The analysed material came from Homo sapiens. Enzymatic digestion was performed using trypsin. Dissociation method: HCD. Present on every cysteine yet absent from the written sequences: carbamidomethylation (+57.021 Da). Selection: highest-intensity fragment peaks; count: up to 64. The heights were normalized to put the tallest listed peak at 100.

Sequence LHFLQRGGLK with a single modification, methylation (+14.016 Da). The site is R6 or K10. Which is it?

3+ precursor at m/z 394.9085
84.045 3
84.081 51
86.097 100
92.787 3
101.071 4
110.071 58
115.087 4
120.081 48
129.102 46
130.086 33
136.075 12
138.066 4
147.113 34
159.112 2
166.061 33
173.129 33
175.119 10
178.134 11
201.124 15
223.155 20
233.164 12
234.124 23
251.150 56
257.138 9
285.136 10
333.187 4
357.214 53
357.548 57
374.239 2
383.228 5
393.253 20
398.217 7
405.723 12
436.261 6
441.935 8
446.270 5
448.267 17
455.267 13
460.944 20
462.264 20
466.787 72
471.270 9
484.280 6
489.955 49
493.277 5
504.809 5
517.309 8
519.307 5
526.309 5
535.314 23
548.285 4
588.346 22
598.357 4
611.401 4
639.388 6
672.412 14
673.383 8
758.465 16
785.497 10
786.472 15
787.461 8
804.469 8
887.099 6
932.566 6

The modification is placed on R6, which gives LHFLQR[Methyl]GGLK. Looking at y1 at 147.113, y3^2 at 159.112 and b8^2 at 462.264, the match is with R6, not with K10.

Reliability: 0.99
Ions assigned:
  84.045 immonium Q-NH3
  84.081 immonium K-NH3
  86.097 immonium L/I
  101.071 immonium Q
  110.071 immonium H
  120.081 immonium F
  129.102 y1-H2O
  130.086 y1-NH3
  147.113 y1
  159.112 y3^2
  223.155 a2
  251.150 b2
  257.138 internal HF-CO
  285.136 internal HF
  357.214 y4-NH3
  374.239 y4
  393.253 y7^2
  398.217 b3
  462.264 b8^2
  466.787 y8^2
  535.314 y9^2
  672.412 y6
  785.497 y7
  932.566 y8